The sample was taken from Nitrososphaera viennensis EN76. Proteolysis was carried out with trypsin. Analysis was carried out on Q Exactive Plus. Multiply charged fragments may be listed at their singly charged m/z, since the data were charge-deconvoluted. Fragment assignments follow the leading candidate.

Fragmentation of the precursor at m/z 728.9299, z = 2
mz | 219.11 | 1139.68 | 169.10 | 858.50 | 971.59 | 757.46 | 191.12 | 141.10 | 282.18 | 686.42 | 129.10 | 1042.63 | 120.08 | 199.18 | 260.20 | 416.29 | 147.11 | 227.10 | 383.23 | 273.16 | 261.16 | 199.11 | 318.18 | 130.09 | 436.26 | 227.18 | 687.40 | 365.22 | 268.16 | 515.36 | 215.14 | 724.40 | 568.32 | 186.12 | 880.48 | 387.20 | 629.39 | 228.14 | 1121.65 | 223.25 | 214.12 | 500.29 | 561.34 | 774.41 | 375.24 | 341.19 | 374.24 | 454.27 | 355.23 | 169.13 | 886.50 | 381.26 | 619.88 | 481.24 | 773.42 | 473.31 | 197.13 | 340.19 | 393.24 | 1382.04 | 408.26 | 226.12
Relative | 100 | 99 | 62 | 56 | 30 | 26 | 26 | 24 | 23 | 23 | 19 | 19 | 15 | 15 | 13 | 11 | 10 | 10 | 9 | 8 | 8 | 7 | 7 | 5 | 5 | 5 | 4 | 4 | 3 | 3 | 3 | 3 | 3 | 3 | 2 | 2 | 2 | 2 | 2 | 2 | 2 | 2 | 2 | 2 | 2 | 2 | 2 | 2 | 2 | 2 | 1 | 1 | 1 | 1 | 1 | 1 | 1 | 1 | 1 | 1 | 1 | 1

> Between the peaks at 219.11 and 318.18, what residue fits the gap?
The interval measures 99.07 and matches valine (V), residue mass 99.07.

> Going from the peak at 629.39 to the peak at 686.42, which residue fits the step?
Measured gap 57.03 versus residue mass 57.02: a match to glycine (G).

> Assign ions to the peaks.
147.11 -> y1+ | 260.20 -> y2+ | 416.29 -> y4+ | 515.36 -> y5+ | 629.39 -> y6+ | 686.42 -> y7+ | 757.46 -> y8+ | 858.50 -> y9+ | 971.59 -> y10+ | 1042.63 -> y11+ | 1139.68 -> y12+ | 619.88 -> y13++ | 219.11 -> b2+ | 318.18 -> b3+ | 129.10 -> y1-H2O+ | 130.09 -> y1-NH3+ | 561.34 -> y12-H2O++ | 191.12 -> a2+ | 141.10 -> int PA-CO | 169.10 -> int PA | 169.13 -> int VP-CO | 186.12 -> int NV-CO | 197.13 -> int VP | 214.12 -> int NV | 215.14 -> int LT | 268.16 -> int AVP | 282.18 -> int PAL | 383.23 -> int PALT | 454.27 -> int PALTA | 120.08 -> F immonium

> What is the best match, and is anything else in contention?
FAVPALTAGNVGVLK
Confidence in the match: 99%

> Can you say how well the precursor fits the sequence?
The mass error is +0.2 ppm, as the calculated m/z is 728.9298.

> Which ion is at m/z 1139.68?
m/z 1139.68 corresponds to y12+, i.e. the last 12 residues (PALTAGNVGVLK), charge 1+.